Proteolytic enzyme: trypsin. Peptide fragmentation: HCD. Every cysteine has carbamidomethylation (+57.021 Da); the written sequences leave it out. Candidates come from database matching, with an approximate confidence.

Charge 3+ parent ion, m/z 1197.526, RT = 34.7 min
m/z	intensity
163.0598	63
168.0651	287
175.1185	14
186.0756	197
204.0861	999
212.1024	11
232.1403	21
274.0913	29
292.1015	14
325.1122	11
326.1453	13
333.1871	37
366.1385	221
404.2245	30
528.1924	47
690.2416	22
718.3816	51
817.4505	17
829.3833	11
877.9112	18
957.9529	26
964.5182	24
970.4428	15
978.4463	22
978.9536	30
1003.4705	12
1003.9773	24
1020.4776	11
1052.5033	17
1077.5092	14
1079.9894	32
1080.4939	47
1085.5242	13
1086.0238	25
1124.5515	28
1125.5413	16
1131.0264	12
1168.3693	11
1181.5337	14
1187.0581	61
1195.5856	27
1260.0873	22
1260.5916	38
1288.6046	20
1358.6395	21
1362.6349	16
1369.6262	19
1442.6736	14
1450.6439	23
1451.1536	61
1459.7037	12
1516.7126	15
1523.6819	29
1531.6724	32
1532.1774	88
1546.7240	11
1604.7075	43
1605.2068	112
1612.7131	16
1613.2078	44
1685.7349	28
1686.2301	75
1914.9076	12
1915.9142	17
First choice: ITPNNNGTYACFVSNLATGR with an N-glycan of about 1420 Da, composition not settled, taking the precursor as the M+1 isotope peak
Est. probability: 90%
Precursor neutral mass: 3589.556 Da
Peak labels:
| m/z | ion |
|---|---|
| 168.0651 | oxonium HexNAc-2H2O |
| 175.1185 | y1 |
| 186.0756 | oxonium HexNAc-H2O |
| 204.0861 | oxonium HexNAc |
| 212.1024 | internal-PN |
| 232.1403 | y2 |
| 326.1453 | internal-PNN |
| 333.1871 | y3 |
| 366.1385 | oxonium HexHexNAc |
| 404.2245 | y4 |
| 528.1924 | oxonium Hex2HexNAc |
| 718.3816 | y7 |
| 817.4505 | y8 |
| 964.5182 | y9 |
| 978.4463 | y18++ |
| 978.9536 | y18++ 13C |
| 1085.5242 | Y0++ |
| 1086.0238 | Y0++ 13C |
| 1124.5515 | y10 |
| 1187.0581 | Y1++ |
| 1195.5856 | y11 |
| 1288.6046 | Y2++ |
| 1358.6395 | y12 |
| 1369.6262 | Y3++ |
| 1442.6736 | y13-NH3 |
| 1450.6439 | Y4++ |
| 1451.1536 | Y4++ 13C |
| 1459.7037 | y13 |
| 1516.7126 | y14 |
| 1531.6724 | Y5++ |
| 1532.1774 | Y5++ 13C |